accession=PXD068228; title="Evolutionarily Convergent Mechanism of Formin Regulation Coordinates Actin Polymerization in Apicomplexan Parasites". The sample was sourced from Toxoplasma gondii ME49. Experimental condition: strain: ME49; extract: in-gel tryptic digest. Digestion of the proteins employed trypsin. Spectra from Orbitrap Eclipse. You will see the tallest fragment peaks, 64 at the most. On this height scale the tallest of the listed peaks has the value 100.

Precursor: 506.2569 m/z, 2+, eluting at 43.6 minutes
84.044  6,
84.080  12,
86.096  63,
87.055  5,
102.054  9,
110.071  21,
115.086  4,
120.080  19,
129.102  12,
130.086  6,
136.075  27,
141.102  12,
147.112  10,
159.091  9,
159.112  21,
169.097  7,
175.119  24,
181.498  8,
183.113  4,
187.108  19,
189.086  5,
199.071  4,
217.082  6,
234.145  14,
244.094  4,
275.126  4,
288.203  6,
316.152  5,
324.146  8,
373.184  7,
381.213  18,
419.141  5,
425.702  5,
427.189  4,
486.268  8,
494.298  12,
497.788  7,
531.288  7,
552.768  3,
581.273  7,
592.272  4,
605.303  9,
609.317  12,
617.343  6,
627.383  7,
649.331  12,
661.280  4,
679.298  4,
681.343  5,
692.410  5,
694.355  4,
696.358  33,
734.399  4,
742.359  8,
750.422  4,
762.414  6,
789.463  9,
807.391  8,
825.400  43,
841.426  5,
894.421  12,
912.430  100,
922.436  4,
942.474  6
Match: VSESDLFSK (90%)
Mods: none | Molecular formula: C44H70N10O17 | Theoretical neutral mass: 1010.4920 Da | Error: +7.1 ppm | Explained intensity: 60% | Cleavages seen: 7 of 8 | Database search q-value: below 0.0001 | Source protein: Aminopeptidase n, putative (TGME49_224460, S8EU57) | Residues: 672-680 | Organism: Toxoplasma gondii | Residues whose order the peaks leave open: S4-D5
Peaks accounted for: imm E-H2O (84.044), imm K-NH3 (84.080), imm L/I (86.096), imm E (102.054), imm F (120.080), y1-H2O (129.102), y1-NH3 (130.086), y1 (147.112), a2 (159.112), b2-H2O (169.097), b2 (187.108), internal-SE-CO (189.086), internal-SE-H2O (199.071), internal-SE (217.082), y2 (234.145), b3 (316.152), y3 (381.213), internal-SESD (419.141), y4 (494.298), y6 (696.358), y7-H2O (807.391), y7 (825.400), y8-H2O (894.421), y8 (912.430)